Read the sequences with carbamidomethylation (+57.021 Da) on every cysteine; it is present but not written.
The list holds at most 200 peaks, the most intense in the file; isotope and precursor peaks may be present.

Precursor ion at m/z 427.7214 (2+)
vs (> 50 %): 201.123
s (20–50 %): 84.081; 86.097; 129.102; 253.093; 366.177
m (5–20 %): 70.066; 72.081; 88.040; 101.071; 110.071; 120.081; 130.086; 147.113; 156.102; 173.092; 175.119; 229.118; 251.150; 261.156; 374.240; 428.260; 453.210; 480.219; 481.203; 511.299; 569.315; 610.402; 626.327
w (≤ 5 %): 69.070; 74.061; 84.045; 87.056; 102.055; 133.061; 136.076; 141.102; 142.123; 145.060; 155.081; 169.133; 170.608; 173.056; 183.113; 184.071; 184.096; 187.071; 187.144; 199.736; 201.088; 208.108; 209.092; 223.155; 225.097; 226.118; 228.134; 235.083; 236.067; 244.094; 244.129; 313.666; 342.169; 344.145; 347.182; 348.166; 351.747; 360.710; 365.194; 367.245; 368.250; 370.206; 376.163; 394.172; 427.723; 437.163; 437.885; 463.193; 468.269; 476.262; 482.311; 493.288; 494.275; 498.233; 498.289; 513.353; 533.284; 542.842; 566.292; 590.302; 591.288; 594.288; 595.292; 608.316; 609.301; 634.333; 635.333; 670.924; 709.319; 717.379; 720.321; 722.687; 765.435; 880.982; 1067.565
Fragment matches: 84.081 -> imm K-NH3; 86.097 -> imm L/I; 87.056 -> imm N; 88.040 -> a1; 110.071 -> imm H; 129.102 -> y1-H2O; 130.086 -> y1-NH3; 147.113 -> y1; 201.123 -> a2; 223.155 -> internal-HL-CO; 225.097 -> internal-DH-CO; 228.134 -> internal-LN; 229.118 -> b2; 244.129 -> y2-NH3; 251.150 -> internal-HL; 253.093 -> internal-DH; 261.156 -> y2; 313.666 -> y5++; 344.145 -> b3; 365.194 -> internal-HLN; 366.177 -> internal-IDH; 370.206 -> y6++; 374.240 -> y3; 427.723 -> p++; 453.210 -> a4; 463.193 -> b4-H2O; 480.219 -> internal-DHLN; 481.203 -> b4; 493.288 -> y4-H2O; 494.275 -> y4-NH3; 511.299 -> y4; 566.292 -> a5; 594.288 -> b5; 595.292 -> b5 isotope; 608.316 -> y5-H2O; 609.301 -> y5-NH3; 626.327 -> y5
Call: DIDHLNK (0.99)
Mods: none
Elemental formula: C36H59N11O13
Calculated mass: 853.4294 Da
Error: -1.3 ppm
Cleavages seen: 6 of 6
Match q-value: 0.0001

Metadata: The biological material was derived from Schistosoma mansoni. Protease: trypsin.